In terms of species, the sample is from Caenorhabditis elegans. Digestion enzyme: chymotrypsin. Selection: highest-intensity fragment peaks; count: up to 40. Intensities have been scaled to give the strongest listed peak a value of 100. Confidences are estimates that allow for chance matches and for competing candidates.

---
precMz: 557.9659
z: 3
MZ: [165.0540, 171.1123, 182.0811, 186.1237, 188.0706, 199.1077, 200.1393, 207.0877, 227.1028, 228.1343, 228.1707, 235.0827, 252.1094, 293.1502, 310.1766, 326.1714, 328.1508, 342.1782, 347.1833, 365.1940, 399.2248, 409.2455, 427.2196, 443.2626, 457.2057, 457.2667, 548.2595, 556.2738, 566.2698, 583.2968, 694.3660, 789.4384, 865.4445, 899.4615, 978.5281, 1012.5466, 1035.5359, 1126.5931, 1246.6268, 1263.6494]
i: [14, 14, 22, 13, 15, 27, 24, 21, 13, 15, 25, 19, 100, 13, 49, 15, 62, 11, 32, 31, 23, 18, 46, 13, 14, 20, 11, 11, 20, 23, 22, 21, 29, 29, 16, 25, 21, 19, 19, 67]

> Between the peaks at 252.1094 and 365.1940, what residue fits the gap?
The spacing comes out at 113.0846. That corresponds to leucine or isoleucine (L/I), residue mass 113.0841.

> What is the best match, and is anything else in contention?
HNIGSGKLGGNLDVKY - firm, 99%

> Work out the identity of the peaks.
ion	m/z
int. IG	171.11
y1	182.08
int. GK	186.12
int. NI-CO	200.14
int. NI	228.13
int. VK	228.17
b2-NH3	235.08
b2	252.11
y2-NH3	293.15
y2	310.18
int. LGGN	342.18
b3-H2O	347.18
b3	365.19
y3	409.25
b6-H2O	548.26
b6	566.27
b7	694.37
b8-H2O	789.44
y8	865.44
y9	978.53
b11	1035.54
b13-NH3	1246.63
b13	1263.65

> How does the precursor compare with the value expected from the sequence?
The theoretical value, m/z 557.9653, yields a relative error of +1.1 ppm.

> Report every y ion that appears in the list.
y1, y2, y3, y8 and y9.

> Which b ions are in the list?
b2, b3, b6, b7, b11 and b13.